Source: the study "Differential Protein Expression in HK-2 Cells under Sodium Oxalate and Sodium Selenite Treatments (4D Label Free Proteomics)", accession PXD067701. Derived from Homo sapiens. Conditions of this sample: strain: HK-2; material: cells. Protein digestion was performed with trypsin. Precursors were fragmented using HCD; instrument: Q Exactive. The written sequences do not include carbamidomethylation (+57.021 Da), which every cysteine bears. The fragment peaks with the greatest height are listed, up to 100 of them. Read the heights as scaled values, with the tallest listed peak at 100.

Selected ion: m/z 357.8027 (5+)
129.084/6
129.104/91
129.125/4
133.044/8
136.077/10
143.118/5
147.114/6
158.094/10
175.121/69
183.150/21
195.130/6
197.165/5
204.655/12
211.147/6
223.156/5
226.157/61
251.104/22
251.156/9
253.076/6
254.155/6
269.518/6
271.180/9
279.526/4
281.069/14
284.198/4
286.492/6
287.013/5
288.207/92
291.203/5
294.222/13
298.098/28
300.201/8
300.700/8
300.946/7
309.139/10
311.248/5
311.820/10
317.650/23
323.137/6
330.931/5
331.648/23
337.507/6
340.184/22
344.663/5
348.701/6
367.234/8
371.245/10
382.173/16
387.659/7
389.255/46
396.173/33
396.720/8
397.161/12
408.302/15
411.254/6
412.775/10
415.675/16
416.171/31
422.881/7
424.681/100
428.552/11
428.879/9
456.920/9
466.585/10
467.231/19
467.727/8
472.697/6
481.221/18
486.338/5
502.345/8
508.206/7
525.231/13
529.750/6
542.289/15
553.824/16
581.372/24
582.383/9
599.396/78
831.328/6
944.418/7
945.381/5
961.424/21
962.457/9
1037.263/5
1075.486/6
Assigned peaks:
a1 133.04
y1-NH3 158.09
y1 175.12
internal-LP-CO 183.15
y3 2+ 195.13
internal-LP 211.15
internal-PK 226.16
y2-NH3 271.18
y2 288.21
b2 298.10
y5 2+ 300.20
b5-NH3 2+ 323.14
b5 2+ 331.65
y3-H2O 371.25
b6-NH3 2+ 387.66
y3 389.26
b6 2+ 396.17
b3 397.16
y7 2+ 412.78
b7-H2O 2+ 415.68
b7-NH3 2+ 416.17
b7 2+ 424.68
b11 3+ 428.55
b8 2+ 481.22
y4 502.35
b4-NH3 508.21
b4 525.23
b9 2+ 529.75
y10-NH3 2+ 553.82
y5-H2O 581.37
y5 599.40
b7-NH3 831.33
b8-NH3 944.42
b8 961.42
First choice: CHVQHEGLPKPLTLR
ID confidence: 99%
Runners-up: nothing close
Mods: only the fixed ones | Molecular formula: C78H129N25O21S | Calculated monoisotopic mass: 1783.9516 Da | Cleavages seen: 13 of 14 | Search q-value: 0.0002 | Specificity: one end was not made by the enzyme